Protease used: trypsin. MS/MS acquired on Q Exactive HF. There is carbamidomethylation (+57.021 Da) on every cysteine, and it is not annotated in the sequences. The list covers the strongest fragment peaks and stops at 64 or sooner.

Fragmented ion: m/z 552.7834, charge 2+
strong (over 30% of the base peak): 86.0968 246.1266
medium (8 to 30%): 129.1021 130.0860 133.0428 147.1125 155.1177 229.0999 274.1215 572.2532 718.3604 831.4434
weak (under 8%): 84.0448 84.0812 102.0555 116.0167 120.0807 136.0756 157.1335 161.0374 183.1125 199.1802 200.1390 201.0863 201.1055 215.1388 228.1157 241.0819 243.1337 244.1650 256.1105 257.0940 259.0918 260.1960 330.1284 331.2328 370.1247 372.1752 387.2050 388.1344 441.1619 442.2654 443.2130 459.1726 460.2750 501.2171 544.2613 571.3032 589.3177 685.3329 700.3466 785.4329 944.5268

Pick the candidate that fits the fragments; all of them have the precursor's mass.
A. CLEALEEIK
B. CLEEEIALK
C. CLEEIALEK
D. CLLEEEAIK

Answer: D, CLLEEEAIK.

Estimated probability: 0.99
Labelled peaks: 246.1266 is a2; 86.0968 is immonium L/I; 831.4434 is y7; 274.1215 is b2; 133.0428 is a1; 718.3604 is y6; 147.1125 is y1; 129.1021 is y1-H2O; 130.0860 is y1-NH3; 331.2328 is y3; 330.1284 is EEA internal; 589.3177 is y5; 84.0812 is immonium K-NH3; 260.1960 is y2; 387.2050 is b3; 370.1247 is EEE-H2O internal; 460.2750 is y4; 459.1726 is EEEA internal; 259.0918 is EE internal; 243.1337 is LE internal; 944.5268 is y8; 388.1344 is EEE internal; 372.1752 is LEE internal; 700.3466 is y6-H2O; 201.0863 is EA internal; 215.1388 is LE-CO internal; 501.2171 is LEEE internal; 102.0555 is immonium E; 241.0819 is EE-H2O internal; 443.2130 is EEAI internal; 571.3032 is y5-H2O; 442.2654 is y4-H2O; 84.0448 is immonium E-H2O; 256.1105 is b2-H2O